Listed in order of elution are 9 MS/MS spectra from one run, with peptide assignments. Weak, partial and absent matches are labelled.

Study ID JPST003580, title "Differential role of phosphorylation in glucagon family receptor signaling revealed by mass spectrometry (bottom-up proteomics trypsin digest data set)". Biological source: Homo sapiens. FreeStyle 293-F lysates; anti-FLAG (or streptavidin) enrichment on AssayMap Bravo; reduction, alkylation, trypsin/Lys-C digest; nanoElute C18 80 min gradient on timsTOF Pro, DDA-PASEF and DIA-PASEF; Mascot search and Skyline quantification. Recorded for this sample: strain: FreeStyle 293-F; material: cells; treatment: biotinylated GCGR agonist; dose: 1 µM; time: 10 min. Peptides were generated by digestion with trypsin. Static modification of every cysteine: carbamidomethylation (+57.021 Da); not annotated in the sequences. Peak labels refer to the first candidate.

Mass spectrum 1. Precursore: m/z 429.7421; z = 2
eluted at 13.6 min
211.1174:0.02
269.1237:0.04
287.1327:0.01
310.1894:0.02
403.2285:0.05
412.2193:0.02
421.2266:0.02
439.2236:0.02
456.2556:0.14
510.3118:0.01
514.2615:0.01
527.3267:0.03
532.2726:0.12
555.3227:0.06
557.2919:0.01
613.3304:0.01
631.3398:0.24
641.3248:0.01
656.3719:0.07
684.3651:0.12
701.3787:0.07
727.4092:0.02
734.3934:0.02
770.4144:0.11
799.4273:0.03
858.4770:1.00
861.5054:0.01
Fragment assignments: 858.4770: prec; 631.3398: y5; 456.2556: b4; 532.2726: y4; 684.3651: b6; 770.4144: y6-NH3; 656.3719: a6; 555.3227: b5; 403.2285: y3; 527.3267: a5; 421.2266: prec-NH3++; 211.1174: b2-NH3; 310.1894: b3-NH3; 613.3304: y5-H2O; 514.2615: y4-H2O; 287.1327: y2-NH3
Best match: ARVEVER 0.99
Molecular formula: C35H63N13O12 | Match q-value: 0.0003 | Measured neutral mass: 857.470 Da

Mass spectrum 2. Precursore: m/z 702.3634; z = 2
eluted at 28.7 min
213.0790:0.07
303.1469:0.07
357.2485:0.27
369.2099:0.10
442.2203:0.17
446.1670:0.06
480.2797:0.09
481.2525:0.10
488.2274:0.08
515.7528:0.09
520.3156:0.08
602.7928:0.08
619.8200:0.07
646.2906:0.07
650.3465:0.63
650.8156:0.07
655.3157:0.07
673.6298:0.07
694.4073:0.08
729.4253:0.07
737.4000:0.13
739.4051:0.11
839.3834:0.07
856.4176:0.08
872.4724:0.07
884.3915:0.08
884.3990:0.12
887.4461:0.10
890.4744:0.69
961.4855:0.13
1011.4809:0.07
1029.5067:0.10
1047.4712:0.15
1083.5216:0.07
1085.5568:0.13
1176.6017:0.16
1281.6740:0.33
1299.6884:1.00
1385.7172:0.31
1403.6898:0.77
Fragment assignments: 890.4744: y8; 1176.6017: y11; 480.2797: y4; 872.4724: y8-H2O; 1011.4809: b10
Best match: QVTGQPQNASFVK 0.80
Measured neutral mass: 1402.712 Da

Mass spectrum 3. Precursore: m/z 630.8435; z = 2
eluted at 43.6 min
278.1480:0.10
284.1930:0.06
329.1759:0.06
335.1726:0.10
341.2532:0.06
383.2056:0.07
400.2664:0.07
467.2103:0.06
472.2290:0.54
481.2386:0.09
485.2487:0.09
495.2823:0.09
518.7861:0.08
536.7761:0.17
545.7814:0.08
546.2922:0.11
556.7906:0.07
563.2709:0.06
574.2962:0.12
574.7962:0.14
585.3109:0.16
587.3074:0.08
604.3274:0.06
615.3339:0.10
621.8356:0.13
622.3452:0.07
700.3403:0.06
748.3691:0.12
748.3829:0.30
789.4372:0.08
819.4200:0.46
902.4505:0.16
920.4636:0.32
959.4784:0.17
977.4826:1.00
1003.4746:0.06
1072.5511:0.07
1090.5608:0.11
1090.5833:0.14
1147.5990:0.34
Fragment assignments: 977.4826: y9; 472.2290: y4; 819.4200: y7; 1147.5990: y11; 920.4636: y8; 748.3829: y6; 536.7761: y10-H2O++; 959.4784: y9-H2O; 902.4505: y8-H2O; 585.3109: y5; 574.7962: y11++ iso1; 621.8356: prec-H2O++; 574.2962: y11++; 1090.5608: y10; 278.1480: y2; 335.1726: y3; 495.2823: b6-H2O; 485.2487: internal AYIH; 545.7814: y10++; 789.4372: b8; 1072.5511: y10-H2O; 284.1930: b3
Best match: LGLGTAYIHGMK 0.99
Molecular formula: C57H93N15O15S | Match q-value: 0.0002 | Measured neutral mass: 1259.672 Da

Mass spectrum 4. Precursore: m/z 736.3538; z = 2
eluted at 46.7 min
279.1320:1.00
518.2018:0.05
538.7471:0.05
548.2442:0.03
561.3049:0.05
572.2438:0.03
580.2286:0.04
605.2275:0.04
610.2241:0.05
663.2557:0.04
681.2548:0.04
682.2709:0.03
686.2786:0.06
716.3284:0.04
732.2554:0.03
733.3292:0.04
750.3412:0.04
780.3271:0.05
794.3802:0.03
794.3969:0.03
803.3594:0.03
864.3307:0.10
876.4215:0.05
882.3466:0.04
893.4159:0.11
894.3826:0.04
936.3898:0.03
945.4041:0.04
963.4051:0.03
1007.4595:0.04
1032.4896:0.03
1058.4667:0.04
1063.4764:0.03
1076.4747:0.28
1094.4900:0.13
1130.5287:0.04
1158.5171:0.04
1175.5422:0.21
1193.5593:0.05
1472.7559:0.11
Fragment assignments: no ion series assigned
Best match: no confident match
Measured neutral mass: 1470.693 Da

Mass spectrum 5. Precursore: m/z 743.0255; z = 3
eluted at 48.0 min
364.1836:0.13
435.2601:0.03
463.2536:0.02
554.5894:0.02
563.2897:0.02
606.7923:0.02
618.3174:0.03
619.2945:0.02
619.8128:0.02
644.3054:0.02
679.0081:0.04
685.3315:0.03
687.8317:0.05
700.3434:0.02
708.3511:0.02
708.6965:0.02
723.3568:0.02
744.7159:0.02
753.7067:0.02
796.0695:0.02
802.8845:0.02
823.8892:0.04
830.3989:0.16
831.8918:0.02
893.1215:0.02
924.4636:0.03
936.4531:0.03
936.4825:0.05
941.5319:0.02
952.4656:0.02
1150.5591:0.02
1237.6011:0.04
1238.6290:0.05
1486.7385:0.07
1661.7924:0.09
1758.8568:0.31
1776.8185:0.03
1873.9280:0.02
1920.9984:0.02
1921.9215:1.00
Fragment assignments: no ion series assigned
Best match: EFIYIYMNFFFFFSVGR 0.20; WM[+15.9949]NYVLTKCESGRGTRPR 0.10
Measured neutral mass: 2226.055 Da

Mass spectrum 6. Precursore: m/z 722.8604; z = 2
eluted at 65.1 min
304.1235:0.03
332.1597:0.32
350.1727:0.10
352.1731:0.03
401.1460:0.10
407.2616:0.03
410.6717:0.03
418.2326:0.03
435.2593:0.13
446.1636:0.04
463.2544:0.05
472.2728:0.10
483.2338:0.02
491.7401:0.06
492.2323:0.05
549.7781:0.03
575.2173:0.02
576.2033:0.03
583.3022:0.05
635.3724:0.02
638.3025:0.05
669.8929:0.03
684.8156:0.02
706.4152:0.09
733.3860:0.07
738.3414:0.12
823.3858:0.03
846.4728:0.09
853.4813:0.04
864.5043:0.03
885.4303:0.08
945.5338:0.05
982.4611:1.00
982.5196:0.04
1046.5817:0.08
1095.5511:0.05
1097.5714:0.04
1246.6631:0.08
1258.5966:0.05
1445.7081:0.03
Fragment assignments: 982.4611: y8; 332.1597: b3-H2O; 435.2593: a4; 738.3414: y6; 350.1727: b3; 491.7401: y8++; 1095.5511: y9; 1258.5966: y10; 463.2544: b4
Best match: VSYLPFTEAFDR 0.90
Molecular formula: C68H97N15O20 | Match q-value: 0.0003 | Measured neutral mass: 1443.706 Da

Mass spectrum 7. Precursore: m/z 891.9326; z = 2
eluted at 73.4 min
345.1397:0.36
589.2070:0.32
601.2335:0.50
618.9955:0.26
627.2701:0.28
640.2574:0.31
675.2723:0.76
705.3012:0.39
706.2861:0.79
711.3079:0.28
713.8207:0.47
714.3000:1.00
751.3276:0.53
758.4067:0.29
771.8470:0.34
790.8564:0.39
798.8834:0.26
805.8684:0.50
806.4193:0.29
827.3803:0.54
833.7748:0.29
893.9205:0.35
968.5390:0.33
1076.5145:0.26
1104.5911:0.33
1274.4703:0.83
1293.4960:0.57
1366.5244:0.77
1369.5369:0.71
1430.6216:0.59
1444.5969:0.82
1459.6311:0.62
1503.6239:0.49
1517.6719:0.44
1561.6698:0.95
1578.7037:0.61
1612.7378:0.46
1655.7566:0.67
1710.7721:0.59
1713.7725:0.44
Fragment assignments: no ion series assigned
Best match: unidentified
Measured neutral mass: 1781.851 Da

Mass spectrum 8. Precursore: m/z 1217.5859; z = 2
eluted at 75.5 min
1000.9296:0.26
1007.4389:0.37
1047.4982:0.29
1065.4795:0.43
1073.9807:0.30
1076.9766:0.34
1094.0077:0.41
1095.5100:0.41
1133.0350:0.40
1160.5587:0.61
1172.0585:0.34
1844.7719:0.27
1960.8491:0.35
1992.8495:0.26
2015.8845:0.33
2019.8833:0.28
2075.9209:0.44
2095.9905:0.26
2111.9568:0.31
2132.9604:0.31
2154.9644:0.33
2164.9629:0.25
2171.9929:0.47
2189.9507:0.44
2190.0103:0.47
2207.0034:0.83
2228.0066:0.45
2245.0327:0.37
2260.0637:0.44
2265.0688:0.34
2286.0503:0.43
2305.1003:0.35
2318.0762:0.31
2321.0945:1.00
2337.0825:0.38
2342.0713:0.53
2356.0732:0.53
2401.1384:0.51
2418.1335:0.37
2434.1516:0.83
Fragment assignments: no ion series assigned
Best match: unidentified
Measured neutral mass: 2433.157 Da

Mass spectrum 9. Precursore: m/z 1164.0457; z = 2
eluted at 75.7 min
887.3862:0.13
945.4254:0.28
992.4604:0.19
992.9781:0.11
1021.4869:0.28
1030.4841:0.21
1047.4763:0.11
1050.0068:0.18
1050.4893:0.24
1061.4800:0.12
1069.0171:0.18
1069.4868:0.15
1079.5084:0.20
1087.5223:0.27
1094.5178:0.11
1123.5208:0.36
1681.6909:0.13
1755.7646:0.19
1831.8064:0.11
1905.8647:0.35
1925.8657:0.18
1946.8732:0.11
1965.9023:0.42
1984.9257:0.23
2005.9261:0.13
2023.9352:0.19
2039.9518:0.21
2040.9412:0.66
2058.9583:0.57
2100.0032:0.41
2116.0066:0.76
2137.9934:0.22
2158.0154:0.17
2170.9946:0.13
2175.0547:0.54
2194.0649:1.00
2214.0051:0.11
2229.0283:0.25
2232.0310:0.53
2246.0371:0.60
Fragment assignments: no ion series assigned
Best match: unidentified
Measured neutral mass: 2326.077 Da